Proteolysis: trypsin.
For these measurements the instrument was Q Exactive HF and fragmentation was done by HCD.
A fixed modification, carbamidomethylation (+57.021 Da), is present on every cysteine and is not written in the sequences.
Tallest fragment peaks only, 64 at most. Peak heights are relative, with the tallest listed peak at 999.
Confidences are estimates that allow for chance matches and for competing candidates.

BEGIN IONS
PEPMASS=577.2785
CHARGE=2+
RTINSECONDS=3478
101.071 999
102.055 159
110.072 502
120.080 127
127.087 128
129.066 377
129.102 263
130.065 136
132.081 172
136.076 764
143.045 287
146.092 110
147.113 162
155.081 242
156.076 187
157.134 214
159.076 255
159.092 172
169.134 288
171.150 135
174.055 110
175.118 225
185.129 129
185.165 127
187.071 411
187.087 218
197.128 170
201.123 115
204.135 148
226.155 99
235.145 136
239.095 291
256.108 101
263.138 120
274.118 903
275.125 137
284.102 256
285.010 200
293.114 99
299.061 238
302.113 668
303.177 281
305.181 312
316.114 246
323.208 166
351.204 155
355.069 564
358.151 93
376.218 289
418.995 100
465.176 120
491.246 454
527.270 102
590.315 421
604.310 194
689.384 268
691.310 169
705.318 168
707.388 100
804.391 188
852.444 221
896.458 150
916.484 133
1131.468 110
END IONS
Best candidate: DWYVVDATGK (confidence 99%)
Modified residues: none | Precursor error: -2.3 ppm | Explained intensity: 35% | Bond coverage: 8 of 9 | Measured neutral mass: 1152.542 Da | Order not fixed by the main ion series: D1-W2
Fragment annotation: y1 at 147.113; y2 at 204.135; y3 at 305.181; y4 at 376.218; y5 at 491.246; y6 at 590.315; y7 at 689.384; y8 at 852.444; b2 at 302.113; b3 at 465.176; y1-H2O at 129.102; b2-H2O at 284.102; a2 at 274.118; imm Y at 136.076; imm W at 159.092